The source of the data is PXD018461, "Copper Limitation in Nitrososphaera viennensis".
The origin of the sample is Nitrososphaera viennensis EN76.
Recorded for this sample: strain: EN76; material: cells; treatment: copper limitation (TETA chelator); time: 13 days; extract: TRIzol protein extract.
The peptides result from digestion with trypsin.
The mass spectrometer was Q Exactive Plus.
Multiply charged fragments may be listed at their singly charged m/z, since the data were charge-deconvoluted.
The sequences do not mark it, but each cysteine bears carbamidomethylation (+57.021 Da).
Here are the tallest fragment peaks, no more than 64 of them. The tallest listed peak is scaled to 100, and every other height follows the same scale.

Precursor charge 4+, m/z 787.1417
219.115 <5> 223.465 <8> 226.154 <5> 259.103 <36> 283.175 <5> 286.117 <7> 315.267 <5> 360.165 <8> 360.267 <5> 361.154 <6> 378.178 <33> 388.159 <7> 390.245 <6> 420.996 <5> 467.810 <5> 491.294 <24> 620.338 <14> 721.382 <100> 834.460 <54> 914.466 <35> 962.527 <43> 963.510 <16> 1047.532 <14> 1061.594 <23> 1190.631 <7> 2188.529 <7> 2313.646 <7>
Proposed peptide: GSGGFGGSYGPKPVETGKEYEVQITETSRK
Reliability: 0.90
Alternatives: n/a
Mods: none
Molecular formula: C137H213N37O48
Mass error: +0.4 ppm
Explained intensity: 69%
Bonds covered: 10 of 29
Protein: Deoxyribonuclease/rho motif related TRAM protein (NVIE_026250, A0A060HK34)
Position in protein: 7-36
Species: Nitrososphaera viennensis
Precursor neutral mass: 3144.538 Da
Residues whose order the peaks leave open: G1-G4, F5-K12, P13-Y20, S28-K30
What each peak is:
m/z 226.154: int PK
m/z 259.103: b4
m/z 283.175: int GPK
m/z 388.159: b5-H2O
m/z 390.245: y3
m/z 491.294: y4
m/z 620.338: y5
m/z 721.382: y6
m/z 834.460: y7
m/z 962.527: y8
m/z 1047.532: y18++
m/z 1061.594: y9
m/z 1190.631: y10